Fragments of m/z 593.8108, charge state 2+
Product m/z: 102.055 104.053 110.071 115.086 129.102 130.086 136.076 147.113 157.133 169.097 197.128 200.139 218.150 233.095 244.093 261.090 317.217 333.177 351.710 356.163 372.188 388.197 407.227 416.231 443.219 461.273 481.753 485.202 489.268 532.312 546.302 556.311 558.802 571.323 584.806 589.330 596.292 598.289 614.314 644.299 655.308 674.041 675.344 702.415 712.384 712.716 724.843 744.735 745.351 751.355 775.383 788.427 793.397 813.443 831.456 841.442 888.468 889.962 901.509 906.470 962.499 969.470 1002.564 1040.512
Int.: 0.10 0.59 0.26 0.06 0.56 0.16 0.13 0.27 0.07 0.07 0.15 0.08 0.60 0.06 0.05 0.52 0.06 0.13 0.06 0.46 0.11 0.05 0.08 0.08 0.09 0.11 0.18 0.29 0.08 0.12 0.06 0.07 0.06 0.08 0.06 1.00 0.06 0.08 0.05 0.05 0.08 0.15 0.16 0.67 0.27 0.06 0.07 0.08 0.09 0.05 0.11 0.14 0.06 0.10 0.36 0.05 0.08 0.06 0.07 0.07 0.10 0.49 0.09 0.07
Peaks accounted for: 147.113 [y(1)] | 218.150 [y(2)] | 333.177 [y(3)] | 461.273 [y(4)] | 532.312 [y(5)] | 589.330 [y(6)] | 702.415 [y(7)] | 351.710 [y(7)++] | 831.456 [y(8)] | 416.231 [y(8)++] | 962.499 [y(9)] | 481.753 [y(9)++] | 356.163 [b(3)] | 485.202 [b(4)] | 598.289 [b(5)] | 655.308 [b(6)] | 969.470 [b(9)] | 1040.512 [b(10)] | 129.102 [y(1)-H2O] | 130.086 [y(1)-NH3] | 200.139 [y(2)-H2O] | 571.323 [y(6)-H2O] | 813.443 [y(8)-H2O] | 407.227 [y(8)-H2O++] | 197.128 [a(2)] | 584.806 [p-H2O++] | 233.095 [internal-ME-CO] | 261.090 [internal-ME] | 372.188 [internal-GAKD] | 102.055 [E immonium] | 104.053 [M immonium]
Candidate: (pyro)-QIMELGAKDAK
Match confidence: confident
Modifications: cyclisation to pyroglutamate on the N-terminus
Calculated monoisotopic mass: 1185.6064 Da
Precursor mass error: +0.6 ppm
Intensity explained: 73%
Bonds covered: 9 of 10
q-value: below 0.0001
Protein: Cell division protein FtsA (Amuc_1101, B2UR42)
Protein positions: 557-567
Taxon: Akkermansia muciniphila
Measured neutral mass: 1185.607 Da

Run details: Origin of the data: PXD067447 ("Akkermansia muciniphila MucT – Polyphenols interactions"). The sample was obtained from Akkermansia muciniphila ATCC BAA-835. Sample details: strain: MucT (ATCC BAA-835); material: cells; medium: basal medium; treatment: vehicle control; time: 21 h. Digestion was done with trypsin. Setup: Orbitrap Exploris 480, HCD.